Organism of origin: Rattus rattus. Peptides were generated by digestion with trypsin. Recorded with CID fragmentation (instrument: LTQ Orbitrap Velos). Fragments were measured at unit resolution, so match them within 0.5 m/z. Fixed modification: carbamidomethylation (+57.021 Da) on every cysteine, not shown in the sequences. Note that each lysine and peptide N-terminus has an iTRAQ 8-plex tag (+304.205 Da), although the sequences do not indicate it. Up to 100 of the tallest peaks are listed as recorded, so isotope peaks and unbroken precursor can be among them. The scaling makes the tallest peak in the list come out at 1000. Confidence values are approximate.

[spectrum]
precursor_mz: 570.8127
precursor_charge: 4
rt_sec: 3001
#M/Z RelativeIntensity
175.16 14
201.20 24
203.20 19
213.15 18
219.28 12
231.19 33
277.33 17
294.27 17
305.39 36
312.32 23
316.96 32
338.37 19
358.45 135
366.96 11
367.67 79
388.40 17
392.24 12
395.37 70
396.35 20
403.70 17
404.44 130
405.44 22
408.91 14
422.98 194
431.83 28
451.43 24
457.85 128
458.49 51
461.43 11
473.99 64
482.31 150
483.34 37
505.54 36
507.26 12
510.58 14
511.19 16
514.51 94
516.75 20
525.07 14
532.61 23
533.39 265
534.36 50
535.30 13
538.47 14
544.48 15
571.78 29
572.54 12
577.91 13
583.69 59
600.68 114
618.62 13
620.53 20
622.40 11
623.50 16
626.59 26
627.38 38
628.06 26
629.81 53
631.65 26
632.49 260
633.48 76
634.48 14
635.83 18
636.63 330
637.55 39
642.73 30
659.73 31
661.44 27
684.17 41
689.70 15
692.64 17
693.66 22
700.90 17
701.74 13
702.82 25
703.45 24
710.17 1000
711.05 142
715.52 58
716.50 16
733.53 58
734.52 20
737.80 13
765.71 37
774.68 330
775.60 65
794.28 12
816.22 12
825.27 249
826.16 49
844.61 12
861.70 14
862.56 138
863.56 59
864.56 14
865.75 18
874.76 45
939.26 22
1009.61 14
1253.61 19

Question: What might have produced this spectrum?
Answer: VEVTEFEDIKSGYR 0.99

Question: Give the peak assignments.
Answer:
m/z 395.37: y3
m/z 482.31: y4
m/z 457.85: y5^2
m/z 514.51: y6^2
m/z 636.63: y8^2
m/z 710.17: y9^2
m/z 774.68: y10^2
m/z 825.27: y11^2
m/z 874.76: y12^2
m/z 939.26: y13^2
m/z 404.44: b1
m/z 533.39: b2
m/z 632.49: b3
m/z 733.53: b4
m/z 862.56: b5
m/z 715.52: b4-18
m/z 396.35: y3+i
m/z 405.44: b1+i
m/z 483.34: y4+i
m/z 534.36: b2+i
m/z 633.48: b3+i
m/z 716.50: b4-18+i
m/z 734.52: b4+i
m/z 863.56: b5+i

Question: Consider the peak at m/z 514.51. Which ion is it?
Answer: Peak at m/z 514.51, assigned y6^2: the last 6 residues (IKSGYR), charge 2+.

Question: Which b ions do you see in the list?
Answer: b1, b2, b3, b4 and b5.

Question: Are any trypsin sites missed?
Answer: Missed cleavage count: 1; located after K10.